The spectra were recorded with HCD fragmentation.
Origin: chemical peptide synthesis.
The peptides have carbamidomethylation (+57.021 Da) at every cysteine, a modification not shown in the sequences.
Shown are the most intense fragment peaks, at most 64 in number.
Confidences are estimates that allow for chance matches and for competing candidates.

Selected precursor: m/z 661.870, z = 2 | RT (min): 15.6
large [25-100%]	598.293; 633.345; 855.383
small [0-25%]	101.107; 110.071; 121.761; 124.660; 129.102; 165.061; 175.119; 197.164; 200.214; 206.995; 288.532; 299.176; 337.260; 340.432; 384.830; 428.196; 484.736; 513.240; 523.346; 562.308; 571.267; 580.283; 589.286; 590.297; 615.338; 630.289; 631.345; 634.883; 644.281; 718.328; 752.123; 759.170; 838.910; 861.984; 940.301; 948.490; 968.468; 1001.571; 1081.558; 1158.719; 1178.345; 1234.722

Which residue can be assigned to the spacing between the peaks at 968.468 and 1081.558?
A residue mass of 113.084, that of leucine or isoleucine (L/I), matches the observed gap of 113.090.

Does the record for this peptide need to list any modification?
None.

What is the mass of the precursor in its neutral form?
Mass (neutral) 1321.725 Da, computed as (m/z − 1.00728) × 2.

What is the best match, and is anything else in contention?
* KIILHENYHR - 99%

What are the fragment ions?
m/z 101.107: a1
m/z 110.071: immonium H
m/z 175.119: y1
m/z 337.260: b3-H2O
m/z 428.196: y6^2+
m/z 484.736: y7^2+
m/z 589.286: y4
m/z 718.328: y5
m/z 855.383: y6
m/z 968.468: y7
m/z 1081.558: y8

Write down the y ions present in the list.
y1, y4, y5, y6, y7 and y8.

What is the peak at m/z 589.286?
m/z 589.286 represents y4, namely the last 4 residues (NYHR), charge 1+.